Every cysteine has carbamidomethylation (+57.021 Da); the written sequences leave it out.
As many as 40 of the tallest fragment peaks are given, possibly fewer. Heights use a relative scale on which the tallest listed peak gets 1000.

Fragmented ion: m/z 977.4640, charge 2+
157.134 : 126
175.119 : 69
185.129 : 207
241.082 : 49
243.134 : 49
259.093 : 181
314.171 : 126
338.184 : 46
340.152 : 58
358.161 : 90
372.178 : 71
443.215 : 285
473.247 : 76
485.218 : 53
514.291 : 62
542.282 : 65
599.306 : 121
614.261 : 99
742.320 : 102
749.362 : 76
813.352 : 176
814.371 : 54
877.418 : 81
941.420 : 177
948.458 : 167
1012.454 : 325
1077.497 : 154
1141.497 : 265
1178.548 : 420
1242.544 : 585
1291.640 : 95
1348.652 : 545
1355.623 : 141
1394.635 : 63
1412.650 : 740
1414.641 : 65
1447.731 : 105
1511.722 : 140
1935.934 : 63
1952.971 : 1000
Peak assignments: 175.119 = y(1) +R | 338.184 = y(2) +Y | 485.218 = y(3) +M[Oxidation] | 614.261 = y(4) +E | 742.320 = y(5) +Q | 813.352 = y(6) +A | 941.420 = y(7) +Q | 1012.454 = y(8) +A | 1141.497 = y(9) +E | 1242.544 = y(10) +T | 1355.623 = y(11) +L | 1412.650 = y(12) +G | 1511.722 = y(13) +V | 185.129 = b(2) +AL | 314.171 = b(3) +E | 443.215 = b(4) +E | 542.282 = b(5) +V | 599.306 = b(6) +G | 749.362 = y(6)-CH4SO | 877.418 = y(7)-CH4SO | 948.458 = y(8)-CH4SO | 1077.497 = y(9)-CH4SO | 1178.548 = y(10)-CH4SO | 1348.652 = y(12)-CH4SO | 1394.635 = y(12)-H2O | 157.134 = a(2) | 514.291 = a(5) | 241.082 = EE-H2O internal | 243.134 = LE internal | 259.093 = EE internal | 340.152 = EEV-H2O internal | 358.161 = EEV internal | 372.178 = LEE internal
Rank 1: ALEEVGLTEAQAQEM[Oxidation]YR [high, 99%]
Molecular formula: C82H132N22O31S
Error: -0.8 ppm
Share of listed intensity explained: 80%
Cleavages seen: 15 of 16
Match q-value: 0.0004
Precursor neutral mass: 1952.913 Da

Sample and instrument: organism=Enterobacter cloacae. The sample: strain: ATCC 23355; material: cell lysate; extract: streptavidin enrichment of click-labelled proteins. Peptides were produced with trypsin as the protease. MS instrument: Q Exactive Plus. Charge deconvolution was applied to those fragments whose charge was readable.